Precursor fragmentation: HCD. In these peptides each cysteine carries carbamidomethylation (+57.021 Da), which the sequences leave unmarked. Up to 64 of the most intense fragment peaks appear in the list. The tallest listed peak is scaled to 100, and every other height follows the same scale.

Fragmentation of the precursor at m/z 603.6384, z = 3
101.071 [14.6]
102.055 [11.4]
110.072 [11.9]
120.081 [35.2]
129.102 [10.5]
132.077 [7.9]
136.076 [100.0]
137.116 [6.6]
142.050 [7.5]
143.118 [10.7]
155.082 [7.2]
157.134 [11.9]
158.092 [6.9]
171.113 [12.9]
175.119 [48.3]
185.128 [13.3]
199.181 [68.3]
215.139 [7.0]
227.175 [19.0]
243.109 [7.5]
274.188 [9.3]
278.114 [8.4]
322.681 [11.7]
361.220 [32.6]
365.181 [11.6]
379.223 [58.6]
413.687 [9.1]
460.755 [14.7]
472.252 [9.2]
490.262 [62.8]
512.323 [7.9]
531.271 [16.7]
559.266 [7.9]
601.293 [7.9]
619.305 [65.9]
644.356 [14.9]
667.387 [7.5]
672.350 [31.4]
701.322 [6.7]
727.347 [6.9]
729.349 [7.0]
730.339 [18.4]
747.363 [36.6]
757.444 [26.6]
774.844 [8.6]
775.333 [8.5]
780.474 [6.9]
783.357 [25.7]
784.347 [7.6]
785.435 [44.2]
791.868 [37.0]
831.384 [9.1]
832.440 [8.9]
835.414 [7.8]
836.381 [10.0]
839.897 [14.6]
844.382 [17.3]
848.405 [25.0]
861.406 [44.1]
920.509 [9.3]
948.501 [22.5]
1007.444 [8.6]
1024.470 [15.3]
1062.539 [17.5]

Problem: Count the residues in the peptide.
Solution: The peptide is 14 residues long.

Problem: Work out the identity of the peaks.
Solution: imm Q 101.071; imm E 102.055; imm Y 136.076; y1-NH3 158.092; y1 175.119; a2 199.181; b2 227.175; int. NQ 243.109; y2 274.188; int. YN 278.114; y3 361.220; y6-H2O 2+ 365.181; y4-H2O 472.252; y4 490.262; b4 512.323; int. LERC 559.266; y5-H2O 601.293; y5 619.305; a5 644.356; b5 672.350; y11 2+ 727.347; y6-H2O 729.349; y6-NH3 730.339; y6 747.363; a6 757.444; y12-NH3 2+ 783.357; b6 785.435; y12 2+ 791.868; y13-NH3 2+ 839.897; y7-NH3 844.382; y13 2+ 848.405; y7 861.406; a7 920.509; b7 948.501; y8-NH3 1007.444; y8 1024.470; b8 1062.539

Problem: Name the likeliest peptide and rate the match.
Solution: LLERCIYNQEESVR
Probability: 99%

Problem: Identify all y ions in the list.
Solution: y1, y2, y3, y4, y5, y6, y7, y8, y11, y12 and y13.

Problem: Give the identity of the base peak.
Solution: Peak at m/z 136.076, assigned imm Y: the immonium ion of tyrosine.